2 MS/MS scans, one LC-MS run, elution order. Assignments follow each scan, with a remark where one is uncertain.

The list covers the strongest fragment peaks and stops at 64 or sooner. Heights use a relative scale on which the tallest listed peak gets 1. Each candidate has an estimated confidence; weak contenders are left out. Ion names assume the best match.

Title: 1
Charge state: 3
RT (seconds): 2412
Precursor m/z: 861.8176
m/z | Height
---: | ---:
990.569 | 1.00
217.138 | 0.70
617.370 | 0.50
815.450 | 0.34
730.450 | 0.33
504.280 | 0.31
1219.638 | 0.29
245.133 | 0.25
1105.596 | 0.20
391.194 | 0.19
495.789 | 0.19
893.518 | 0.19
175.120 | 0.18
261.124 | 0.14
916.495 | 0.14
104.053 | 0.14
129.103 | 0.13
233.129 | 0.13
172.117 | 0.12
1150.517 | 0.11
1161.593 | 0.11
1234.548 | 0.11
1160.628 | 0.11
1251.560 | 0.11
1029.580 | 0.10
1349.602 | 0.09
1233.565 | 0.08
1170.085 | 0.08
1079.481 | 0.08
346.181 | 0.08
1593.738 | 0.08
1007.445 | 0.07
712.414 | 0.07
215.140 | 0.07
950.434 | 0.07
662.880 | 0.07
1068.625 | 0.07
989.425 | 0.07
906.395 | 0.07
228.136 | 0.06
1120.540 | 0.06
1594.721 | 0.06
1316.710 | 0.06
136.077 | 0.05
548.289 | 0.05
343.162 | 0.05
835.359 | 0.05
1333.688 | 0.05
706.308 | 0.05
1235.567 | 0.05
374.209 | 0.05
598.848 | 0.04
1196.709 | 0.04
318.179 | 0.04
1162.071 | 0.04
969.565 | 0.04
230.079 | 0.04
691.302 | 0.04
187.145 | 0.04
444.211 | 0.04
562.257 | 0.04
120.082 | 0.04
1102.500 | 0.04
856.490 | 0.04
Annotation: imm M at 104.053, y1-18 at 129.103, int. AGV at 228.136, y3 at 318.179, int. MLT at 346.181, y5 at 548.289, b10^2 at 598.848, b12^2 at 662.880, b13^2 at 712.414, y8 at 815.450, y9 at 916.495, b8 at 969.565, y10 at 1029.580, b9 at 1068.625, y21-17^2 at 1105.596, y11 at 1160.628, y13 at 1316.710
Possible identities:
1. KVEKLD(+14.02)EIVQAGVMLTPGLMVNGK, 0.40
2. KVE(+14.02)KLDEIVQAGVMLTPGLMVNGK, 0.20
3. KVEKLDE(+14.02)IVQAGVMLTPGLMVNGK, 0.20
4. KVEK(+14.02)LDEIVQAGVMLTPGLMVNGK, 0.10

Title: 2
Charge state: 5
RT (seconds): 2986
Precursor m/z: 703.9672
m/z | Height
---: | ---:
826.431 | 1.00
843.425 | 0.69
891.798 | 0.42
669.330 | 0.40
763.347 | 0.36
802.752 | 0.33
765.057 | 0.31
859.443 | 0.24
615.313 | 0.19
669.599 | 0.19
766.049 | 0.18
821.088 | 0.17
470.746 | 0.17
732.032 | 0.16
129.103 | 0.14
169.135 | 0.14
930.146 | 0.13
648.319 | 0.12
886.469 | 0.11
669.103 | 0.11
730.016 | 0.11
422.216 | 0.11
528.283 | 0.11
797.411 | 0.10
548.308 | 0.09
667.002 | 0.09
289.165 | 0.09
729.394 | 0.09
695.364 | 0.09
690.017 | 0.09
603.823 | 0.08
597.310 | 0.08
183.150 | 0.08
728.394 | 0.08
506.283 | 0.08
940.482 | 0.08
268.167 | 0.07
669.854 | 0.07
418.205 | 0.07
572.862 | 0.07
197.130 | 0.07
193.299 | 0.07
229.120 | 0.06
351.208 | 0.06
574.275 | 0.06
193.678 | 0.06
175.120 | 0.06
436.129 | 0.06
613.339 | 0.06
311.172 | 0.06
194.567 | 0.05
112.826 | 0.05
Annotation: int. PV-28 at 169.135, y1 at 175.120, int. PV at 197.130, int. LD at 229.120, int. PVA at 268.167, y2 at 289.165, y3 at 418.205, b8^2 at 422.216, b9^2 at 470.746, b5 at 528.283, b6-18 at 597.310, b12-17^2 at 603.823, b6 at 615.313, y5 at 648.319, b7 at 728.394, y21^3 at 732.032, y6 at 763.347, y22^3 at 765.057, y23^3 at 802.752, y24^3 at 826.431, b8 at 843.425, y25^3 at 859.443, y26^3 at 891.798, y27^3 at 930.146, b9 at 940.482
Possible identities:
1. KVNGESLDPVALVEKLNALGGANGIGVVDMVENR + a calcium ion in place of two protons (+37.947 Da) (site open), 0.40

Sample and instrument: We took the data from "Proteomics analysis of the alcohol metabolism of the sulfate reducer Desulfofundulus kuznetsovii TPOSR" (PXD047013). The sample originates from Desulfofundulus sp. TPOSR. Sample details: strain: TPOSR (DSM 110707); genome: GCF_011393055.1; material: cells; treatment: lactate (20 mM) as electron donor; time: mid-exponential phase. The peptides come from proteins digested with trypsin. Fragmentation by HCD; spectra measured on Orbitrap Exploris 480.